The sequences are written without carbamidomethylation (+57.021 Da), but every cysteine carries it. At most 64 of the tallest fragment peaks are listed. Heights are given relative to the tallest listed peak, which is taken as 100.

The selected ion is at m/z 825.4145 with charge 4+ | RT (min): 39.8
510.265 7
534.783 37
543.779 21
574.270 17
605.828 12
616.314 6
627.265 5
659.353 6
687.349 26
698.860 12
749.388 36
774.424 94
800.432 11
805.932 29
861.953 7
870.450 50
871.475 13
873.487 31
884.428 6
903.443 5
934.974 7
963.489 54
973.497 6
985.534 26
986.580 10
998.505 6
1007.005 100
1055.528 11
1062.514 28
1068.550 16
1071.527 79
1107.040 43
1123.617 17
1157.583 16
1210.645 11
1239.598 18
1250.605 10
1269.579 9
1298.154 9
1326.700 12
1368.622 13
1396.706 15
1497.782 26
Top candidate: LAGGAGM(ox)ILANTAESGEELTADSHLVPATMVGAK
Confidence in the match: 99%
Other candidates: none found
Mods: oxidation on M7 | Chemical formula: C139H232N38O50S2 | Backbone bonds with an ion: 19 of 33 | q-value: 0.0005 | Neutral mass: 3297.629 Da | Residues the ladder does not order: A2-M7, N11-T12, A21-D22, P27-K34
Marked peaks: 1007.005 -> y20++, 774.424 -> y8, 1071.527 -> y21++, 963.489 -> y19++, 870.450 -> y17++, 1107.040 -> y22++, 749.388 -> y15++, 873.487 -> y9, 805.932 -> y16++, 1062.514 -> y33+++, 1497.782 -> y15, 687.349 -> b8, 1123.617 -> y11, 574.270 -> b7, 1157.583 -> b13, 1068.550 -> b12-H2O, 1396.706 -> y14, 871.475 -> b10, 605.828 -> y12++, 698.860 -> y14++, 1210.645 -> y12, 800.432 -> b9, 986.580 -> y10, 1298.154 -> y26-NH3++, 510.265 -> b7-CH4SO, 861.953 -> y17-NH3++, 934.974 -> y18++, 659.353 -> y7-H2O, 998.505 -> y20-NH3++

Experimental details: Material from Arabidopsis thaliana was analysed. Protease for the digest: trypsin. The experiment used Q Exactive as its mass spectrometer.